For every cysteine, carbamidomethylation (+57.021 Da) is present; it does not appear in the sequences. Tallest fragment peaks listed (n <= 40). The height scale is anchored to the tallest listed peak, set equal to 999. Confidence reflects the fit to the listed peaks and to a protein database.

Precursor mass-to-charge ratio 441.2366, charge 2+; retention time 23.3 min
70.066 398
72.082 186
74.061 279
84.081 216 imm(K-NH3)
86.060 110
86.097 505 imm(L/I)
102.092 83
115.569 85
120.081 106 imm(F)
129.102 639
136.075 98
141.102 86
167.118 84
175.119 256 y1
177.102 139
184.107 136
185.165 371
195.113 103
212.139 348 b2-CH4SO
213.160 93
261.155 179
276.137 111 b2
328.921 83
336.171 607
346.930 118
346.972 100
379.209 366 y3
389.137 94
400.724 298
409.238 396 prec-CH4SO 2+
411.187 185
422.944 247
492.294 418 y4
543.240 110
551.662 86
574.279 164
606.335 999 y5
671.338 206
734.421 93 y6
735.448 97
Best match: M[Oxidation]KNLGFR
Conf.: 99%
Formula: C38H64N12O10S
Calculated monoisotopic mass: 880.4589 Da
Backbone bonds with an ion: 5 of 6
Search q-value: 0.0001
Protein's organism: Bacillus atrophaeus
Measured neutral mass: 880.459 Da
Order not shown by the fragments: G5-F6

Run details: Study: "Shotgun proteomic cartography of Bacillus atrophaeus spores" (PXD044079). Organism of origin: Bacillus atrophaeus ATCC 9372. The sample was digested using trypsin. Instrument | Q Exactive HF.